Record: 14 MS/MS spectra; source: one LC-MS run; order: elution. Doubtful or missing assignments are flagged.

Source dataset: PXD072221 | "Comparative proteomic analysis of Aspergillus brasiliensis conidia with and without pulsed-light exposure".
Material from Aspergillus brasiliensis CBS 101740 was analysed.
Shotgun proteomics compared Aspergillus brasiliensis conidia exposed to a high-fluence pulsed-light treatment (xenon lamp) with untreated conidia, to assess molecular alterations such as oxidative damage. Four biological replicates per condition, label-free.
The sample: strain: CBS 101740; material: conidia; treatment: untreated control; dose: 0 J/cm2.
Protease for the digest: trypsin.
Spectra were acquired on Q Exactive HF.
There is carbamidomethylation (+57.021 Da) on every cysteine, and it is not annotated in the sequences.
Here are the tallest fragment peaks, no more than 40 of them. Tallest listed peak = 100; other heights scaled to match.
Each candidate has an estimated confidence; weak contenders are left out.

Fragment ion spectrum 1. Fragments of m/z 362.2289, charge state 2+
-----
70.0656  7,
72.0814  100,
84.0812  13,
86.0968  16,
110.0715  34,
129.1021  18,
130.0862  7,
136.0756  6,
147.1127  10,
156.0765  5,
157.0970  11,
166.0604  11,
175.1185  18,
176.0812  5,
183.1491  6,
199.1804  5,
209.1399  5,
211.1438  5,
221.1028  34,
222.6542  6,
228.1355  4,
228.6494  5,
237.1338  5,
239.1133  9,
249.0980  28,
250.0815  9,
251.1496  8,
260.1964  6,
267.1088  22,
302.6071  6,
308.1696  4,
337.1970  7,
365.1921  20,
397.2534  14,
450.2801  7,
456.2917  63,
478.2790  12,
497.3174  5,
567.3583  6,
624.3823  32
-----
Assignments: 147.1127 (y1 +K); 260.1964 (y2 +L); 397.2534 (y3 +H); 567.3583 (y5 +AV); 624.3823 (y6 +G); 157.0970 (b2 +VG); 228.1355 (b3 +A); 130.0862 (y1-17); 129.1021 (a2); 209.1399 (int(VH-28)); 237.1338 (int(VH)); 251.1496 (int(HL)); 308.1696 (int(AVH)); 365.1921 (int(GAVH)); 72.0814 (imm(V)); 84.0812 (imm(K-17)); 86.0968 (imm(L/I)); 110.0715 (imm(H))
Candidate: VGAVHLK
Conf.: 0.99
Competing matches: none close

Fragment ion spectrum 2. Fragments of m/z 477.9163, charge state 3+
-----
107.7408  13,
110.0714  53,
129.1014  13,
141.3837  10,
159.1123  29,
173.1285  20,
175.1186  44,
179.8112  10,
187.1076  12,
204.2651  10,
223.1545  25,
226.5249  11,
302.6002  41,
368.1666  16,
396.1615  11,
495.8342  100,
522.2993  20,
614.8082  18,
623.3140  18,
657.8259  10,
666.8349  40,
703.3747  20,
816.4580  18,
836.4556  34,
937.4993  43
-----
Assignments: 175.1186 (y1 +R); 522.2993 (y4 +YAI); 836.4556 (y7 +SQV); 937.4993 (y8 +T); 623.3140 (y12^2); 666.8349 (y13^2 +S); 187.1076 (b2 +VS); 614.8082 (y12-17^2); 657.8259 (y13-18^2); 159.1123 (a2); 110.0714 (imm(H))
Candidate: VSGGGHTSQVYAIR
Conf.: 0.90
Competing matches: none close

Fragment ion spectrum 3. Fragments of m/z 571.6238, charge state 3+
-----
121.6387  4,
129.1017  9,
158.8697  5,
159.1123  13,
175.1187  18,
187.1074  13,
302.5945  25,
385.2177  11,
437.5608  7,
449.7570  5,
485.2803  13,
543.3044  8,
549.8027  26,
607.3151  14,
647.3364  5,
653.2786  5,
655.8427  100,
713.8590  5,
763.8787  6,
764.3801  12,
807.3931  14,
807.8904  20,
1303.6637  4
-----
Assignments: 175.1187 (y1 +R); 449.7570 (y8^2); 485.2803 (y9^2 +A); 549.8027 (y10^2 +E); 607.3151 (y11^2 +D); 655.8427 (y12^2 +P); 763.8787 (y14^2 +TD); 807.3931 (y15^2 +S); 187.1074 (b2 +VS); 647.3364 (y12-17^2); 159.1123 (a2); 807.8904 (y15^2 M+1)
Candidate: VSTDPDEANTARPAIR
Conf.: 0.99
Competing matches: none close

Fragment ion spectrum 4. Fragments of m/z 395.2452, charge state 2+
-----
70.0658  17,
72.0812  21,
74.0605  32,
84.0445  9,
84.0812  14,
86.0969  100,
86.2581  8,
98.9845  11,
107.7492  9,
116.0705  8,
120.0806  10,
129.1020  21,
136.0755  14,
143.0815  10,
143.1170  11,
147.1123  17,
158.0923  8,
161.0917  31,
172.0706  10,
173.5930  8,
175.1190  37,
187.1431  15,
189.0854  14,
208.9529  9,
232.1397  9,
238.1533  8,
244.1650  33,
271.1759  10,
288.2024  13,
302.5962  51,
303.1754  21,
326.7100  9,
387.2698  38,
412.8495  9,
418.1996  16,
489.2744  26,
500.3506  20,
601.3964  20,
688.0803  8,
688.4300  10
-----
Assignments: 175.1190 (y1 +R); 288.2024 (y2 +L); 387.2698 (y3 +V); 500.3506 (y4 +I); 601.3964 (y5 +T); 688.4300 (y6 +S); 189.0854 (b2 +TS); 158.0923 (y1-17); 271.1759 (y2-17); 74.0605 (a1); 161.0917 (a2); 72.0812 (imm(V)); 86.0969 (imm(L/I))
Candidate: TSTIVLR
Conf.: 0.99
Competing matches: none close

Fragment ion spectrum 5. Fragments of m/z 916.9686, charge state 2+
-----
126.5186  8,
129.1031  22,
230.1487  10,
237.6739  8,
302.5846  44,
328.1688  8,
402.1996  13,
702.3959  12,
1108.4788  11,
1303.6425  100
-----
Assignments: 702.3959 (y5); 1303.6425 (y10); 402.1996 (b4); 230.1487 (int(TK))
Candidate: VSNTKPQNFDEWIVR
Conf.: 0.60
Competing matches: none close

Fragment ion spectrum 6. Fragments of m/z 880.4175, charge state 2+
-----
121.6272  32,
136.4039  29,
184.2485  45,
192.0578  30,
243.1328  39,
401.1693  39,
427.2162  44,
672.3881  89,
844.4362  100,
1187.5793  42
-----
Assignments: 672.3881 (y6); 844.4362 (y8 +GD); 1187.5793 (y11 +DEV); 243.1328 (b2 +IE); 401.1693 (int(DEVG)); 427.2162 (int(DPLT))
Candidate: IETDNDEVGDPLTDVK
Conf.: 0.90
Competing matches: none close

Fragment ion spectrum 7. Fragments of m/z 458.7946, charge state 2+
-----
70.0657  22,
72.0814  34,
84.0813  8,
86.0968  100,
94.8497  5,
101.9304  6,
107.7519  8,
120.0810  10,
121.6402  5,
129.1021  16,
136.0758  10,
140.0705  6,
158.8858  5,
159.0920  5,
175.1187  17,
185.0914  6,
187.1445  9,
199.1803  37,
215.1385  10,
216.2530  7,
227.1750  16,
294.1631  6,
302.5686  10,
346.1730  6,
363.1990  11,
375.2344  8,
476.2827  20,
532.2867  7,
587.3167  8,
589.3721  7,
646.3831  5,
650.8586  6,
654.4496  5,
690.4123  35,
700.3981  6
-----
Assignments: 175.1187 (y1 +R); 363.1990 (y3 +ST); 476.2827 (y4 +L); 589.3721 (y5 +L); 690.4123 (y6 +T); 227.1750 (b2 +LL); 346.1730 (y3-17); 199.1803 (a2); 187.1445 (int(LT-28)); 215.1385 (int(LT)); 86.0968 (imm(L/I))
Candidate: LLTLLSTR
Conf.: 0.99
Competing matches: none close

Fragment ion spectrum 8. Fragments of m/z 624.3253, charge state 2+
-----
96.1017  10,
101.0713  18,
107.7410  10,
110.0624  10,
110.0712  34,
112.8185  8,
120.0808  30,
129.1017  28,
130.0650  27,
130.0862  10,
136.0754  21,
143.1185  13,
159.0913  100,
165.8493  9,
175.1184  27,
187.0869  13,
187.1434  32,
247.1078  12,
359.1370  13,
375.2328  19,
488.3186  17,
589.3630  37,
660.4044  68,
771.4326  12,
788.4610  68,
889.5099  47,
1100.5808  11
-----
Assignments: 175.1184 (y1 +R); 375.2328 (y3 +LS); 488.3186 (y4 +I); 589.3630 (y5 +T); 660.4044 (y6 +A); 788.4610 (y7 +Q); 889.5099 (y8 +T); 359.1370 (b3 +GDW); 771.4326 (y7-17); 101.0713 (imm(Q)); 159.0913 (imm(W))
Candidate: GDWTQATILSR
Conf.: 0.99
Competing matches: none close

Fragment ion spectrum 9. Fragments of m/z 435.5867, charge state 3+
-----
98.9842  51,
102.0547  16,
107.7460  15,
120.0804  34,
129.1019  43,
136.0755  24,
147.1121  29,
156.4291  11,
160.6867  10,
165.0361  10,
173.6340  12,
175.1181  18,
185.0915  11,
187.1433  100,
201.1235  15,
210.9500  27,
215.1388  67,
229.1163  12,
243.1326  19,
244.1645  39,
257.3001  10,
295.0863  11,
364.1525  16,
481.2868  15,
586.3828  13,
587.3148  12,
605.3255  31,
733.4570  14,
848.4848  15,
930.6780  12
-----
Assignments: 147.1121 (y1 +K); 244.1645 (y2 +P); 733.4570 (y6); 848.4848 (y7 +D); 481.2868 (y8^2 +L); 243.1326 (b2 +LE); 129.1019 (y1-18); 215.1388 (a2); 102.0547 (imm(E)); 120.0804 (imm(F))
Candidate: LETLDFTKLPK
Conf.: 0.99
Competing matches: none close

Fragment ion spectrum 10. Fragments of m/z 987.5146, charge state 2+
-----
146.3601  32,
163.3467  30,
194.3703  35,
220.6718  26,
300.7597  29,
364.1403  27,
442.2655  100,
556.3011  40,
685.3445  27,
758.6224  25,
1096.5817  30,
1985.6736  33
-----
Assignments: 442.2655 (y4); 556.3011 (y5 +N); 685.3445 (y6 +E); 1096.5817 (y10)
Candidate: ALTGTTDFAQIAVENPPTK
Conf.: 0.60
Competing matches: none close

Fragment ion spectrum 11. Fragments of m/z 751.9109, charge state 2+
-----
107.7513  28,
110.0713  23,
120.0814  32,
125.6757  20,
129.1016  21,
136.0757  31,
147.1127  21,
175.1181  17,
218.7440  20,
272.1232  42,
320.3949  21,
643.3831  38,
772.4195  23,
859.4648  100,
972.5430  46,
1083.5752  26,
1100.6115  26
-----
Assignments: 175.1181 (y1 +R); 643.3831 (y7); 772.4195 (y8 +E); 859.4648 (y9 +S); 972.5430 (y10 +I); 1100.6115 (y11 +Q); 1083.5752 (y11-17); 272.1232 (b3-18)
Candidate: STTLQISEGLGALGR
Conf.: 0.90
Competing matches: none close

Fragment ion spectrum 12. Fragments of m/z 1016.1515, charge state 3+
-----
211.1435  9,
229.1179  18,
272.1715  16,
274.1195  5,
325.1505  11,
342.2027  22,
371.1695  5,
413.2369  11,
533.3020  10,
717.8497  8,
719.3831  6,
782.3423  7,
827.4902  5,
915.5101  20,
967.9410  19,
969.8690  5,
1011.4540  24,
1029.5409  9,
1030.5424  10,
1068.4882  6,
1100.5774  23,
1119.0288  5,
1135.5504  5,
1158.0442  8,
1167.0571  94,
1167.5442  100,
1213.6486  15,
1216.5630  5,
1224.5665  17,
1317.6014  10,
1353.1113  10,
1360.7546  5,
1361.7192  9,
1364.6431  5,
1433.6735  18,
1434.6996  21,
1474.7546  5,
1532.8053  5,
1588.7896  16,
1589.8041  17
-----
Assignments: 272.1715 (y2 +PR); 827.4902 (y7); 1434.6996 (y12); 717.8497 (y12^2); 967.9410 (y16^2); 1011.4540 (y17^2 +S); 1167.0571 (y20^2 +PTI); 1224.5665 (y21^2 +D); 1317.6014 (y22^2 +W); 1353.1113 (y23^2 +A); 229.1179 (b2 +DI); 342.2027 (b3 +L); 413.2369 (b4 +A); 1158.0442 (y20-18^2); 371.1695 (int(SPW))
Candidate: DILAWDPTISPWGCFSEEDRAEAKPR
Conf.: 0.90
Competing matches: none close

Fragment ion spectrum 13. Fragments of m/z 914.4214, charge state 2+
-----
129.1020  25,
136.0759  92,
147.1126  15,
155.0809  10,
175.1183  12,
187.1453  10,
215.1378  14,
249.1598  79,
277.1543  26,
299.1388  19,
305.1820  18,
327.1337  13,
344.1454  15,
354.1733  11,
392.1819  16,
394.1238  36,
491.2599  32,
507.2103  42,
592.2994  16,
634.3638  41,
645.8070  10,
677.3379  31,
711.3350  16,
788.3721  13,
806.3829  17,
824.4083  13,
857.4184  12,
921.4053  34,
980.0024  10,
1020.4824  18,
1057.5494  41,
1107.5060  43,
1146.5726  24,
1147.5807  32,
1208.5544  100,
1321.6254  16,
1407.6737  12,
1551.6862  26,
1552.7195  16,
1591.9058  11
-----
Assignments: 147.1126 (y1 +K); 305.1820 (y3 +GT); 491.2599 (y4 +W); 677.3379 (y5 +W); 806.3829 (y6 +E); 921.4053 (y7 +D); 1020.4824 (y8 +V); 1107.5060 (y9 +S); 1208.5544 (y10 +T); 1321.6254 (y11 +I); 1551.6862 (y13 +DD); 277.1543 (b2 +LY); 392.1819 (b3 +D); 507.2103 (b4 +D); 129.1020 (y1-18); 788.3721 (y6-18); 249.1598 (a2); 187.1453 (int(IT-28)); 215.1378 (int(IT)); 344.1454 (int(DDI)); 394.1238 (int(YDD)); 136.0759 (imm(Y))
Candidate: LYDDITSVDEWWGTK
Conf.: 0.99
Competing matches: none close

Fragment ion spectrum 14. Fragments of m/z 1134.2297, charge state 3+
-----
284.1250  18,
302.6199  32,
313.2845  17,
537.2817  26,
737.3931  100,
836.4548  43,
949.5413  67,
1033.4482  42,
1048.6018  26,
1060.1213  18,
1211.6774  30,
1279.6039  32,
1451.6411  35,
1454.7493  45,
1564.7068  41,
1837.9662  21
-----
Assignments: 537.2817 (y4); 737.3931 (y6 +SL); 836.4548 (y7 +V); 949.5413 (y8 +L); 1048.6018 (y9 +V); 1211.6774 (y10 +Y); 1454.7493 (y12 +NE); 1033.4482 (b9); 1279.6039 (b11 +FV); 1451.6411 (b13 +GD); 1564.7068 (b14 +L); 284.1250 (int(GPE))
Candidate: DDRGPEYSIFVGDLGPEVNEYVLVSLFQSR
Conf.: 0.90
Competing matches: none close